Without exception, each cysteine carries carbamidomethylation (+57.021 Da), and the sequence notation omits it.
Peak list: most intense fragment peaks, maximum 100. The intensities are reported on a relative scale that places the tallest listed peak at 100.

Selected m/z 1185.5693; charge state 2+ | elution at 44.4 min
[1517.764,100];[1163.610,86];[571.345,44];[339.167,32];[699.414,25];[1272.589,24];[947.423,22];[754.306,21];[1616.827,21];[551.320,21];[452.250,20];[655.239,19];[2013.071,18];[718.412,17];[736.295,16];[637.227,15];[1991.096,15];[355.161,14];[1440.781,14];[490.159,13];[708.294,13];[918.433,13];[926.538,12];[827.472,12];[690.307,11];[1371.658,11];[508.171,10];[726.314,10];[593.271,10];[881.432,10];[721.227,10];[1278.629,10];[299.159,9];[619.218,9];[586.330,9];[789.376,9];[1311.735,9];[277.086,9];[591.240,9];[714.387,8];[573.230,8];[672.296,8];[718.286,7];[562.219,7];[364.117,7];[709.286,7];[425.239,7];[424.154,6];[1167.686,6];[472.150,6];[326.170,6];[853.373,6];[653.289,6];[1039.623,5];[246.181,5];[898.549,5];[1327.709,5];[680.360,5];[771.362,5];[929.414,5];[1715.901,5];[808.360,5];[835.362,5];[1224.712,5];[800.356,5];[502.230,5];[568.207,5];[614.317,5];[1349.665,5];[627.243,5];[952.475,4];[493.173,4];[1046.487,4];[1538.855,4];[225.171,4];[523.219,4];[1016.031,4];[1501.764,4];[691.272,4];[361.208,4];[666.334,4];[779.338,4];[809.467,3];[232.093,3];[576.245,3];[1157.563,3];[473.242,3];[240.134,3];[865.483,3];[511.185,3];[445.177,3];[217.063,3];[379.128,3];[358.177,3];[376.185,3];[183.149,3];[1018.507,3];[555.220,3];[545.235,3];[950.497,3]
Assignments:
246.181,y2
361.208,y3
571.345,y5
718.412,y6
865.483,y7
1163.610,y10
1278.629,y11
1349.665,y12
1517.764,y14
1616.827,y15
1715.901,y16
232.093,b3
379.128,b4
508.171,b5
655.239,b6
754.306,b7
853.373,b8
666.334,y12-H2O²⁺
490.159,b5-H2O
591.240,b6-CH4SO
637.227,b6-H2O
690.307,b7-CH4SO
736.295,b7-H2O
789.376,b8-CH4SO
835.362,b8-H2O
627.243,a6
726.314,a7
240.134,internal PAA
277.086,internal M[Oxidation]E
326.170,internal PID
355.161,internal PAAD
358.177,internal EFV-H2O
364.117,internal SM[Oxidation]E
376.185,internal EFV
424.154,internal M[Oxidation]EF
425.239,internal PIDV
473.242,internal FPID
511.185,internal SM[Oxidation]EF
523.219,internal M[Oxidation]EFV
593.271,internal PNSFF
Possible sequences:
  SGSM[Oxidation]EFVVPAADPNSFFPIDVK: 0.99
Modified residues: oxidation on M4; Mass error: -0.4 ppm; Intensity explained: 52%; Cleavages seen: 14 of 21; Residues whose order the peaks leave open: S1-S3, P9-A10, P13-S15, P18-I19, V21-K22

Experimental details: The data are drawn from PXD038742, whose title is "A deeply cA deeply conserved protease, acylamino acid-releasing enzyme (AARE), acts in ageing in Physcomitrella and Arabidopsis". Sample conditions: organism: Physcomitrella patens. enzyme=trypsin. The experiment used Q Exactive as its mass spectrometer.